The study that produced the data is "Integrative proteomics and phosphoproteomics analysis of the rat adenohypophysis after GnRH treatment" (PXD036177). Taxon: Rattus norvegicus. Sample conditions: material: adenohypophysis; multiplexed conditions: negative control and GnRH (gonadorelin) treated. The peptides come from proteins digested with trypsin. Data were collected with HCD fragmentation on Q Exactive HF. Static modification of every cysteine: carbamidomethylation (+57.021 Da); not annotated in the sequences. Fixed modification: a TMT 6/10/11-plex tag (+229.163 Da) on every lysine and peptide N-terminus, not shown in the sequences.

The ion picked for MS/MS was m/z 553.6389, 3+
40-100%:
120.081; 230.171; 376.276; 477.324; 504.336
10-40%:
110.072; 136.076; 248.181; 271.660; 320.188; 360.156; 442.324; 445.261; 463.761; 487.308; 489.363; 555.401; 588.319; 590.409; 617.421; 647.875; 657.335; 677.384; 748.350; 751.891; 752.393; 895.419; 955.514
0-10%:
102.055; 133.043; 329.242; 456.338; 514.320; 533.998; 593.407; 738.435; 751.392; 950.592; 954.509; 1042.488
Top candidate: QTECFFLQK (firm)
Modifications: only the fixed ones
Molecular formula: C70[13C]8H121N15[15N]2O20S
Monoisotopic mass: 1657.8904 Da
Intensity explained: 50%
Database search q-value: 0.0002
Protein match: Mediator of RNA polymerase II transcription subunit 28 (Med28, P68943)
Protein's organism: Rattus norvegicus
Measured neutral mass: 1657.895 Da
Fragment annotation: {"immonium E": 102.055, "immonium F": 120.081, "immonium C(cam)": 133.043, "whole tag": 230.171, "y1": 376.276, "y2-NH3": 487.308, "y2": 504.336, "b3": 588.319, "y3": 617.421, "b4": 748.350, "b5": 895.419, "b6": 1042.488}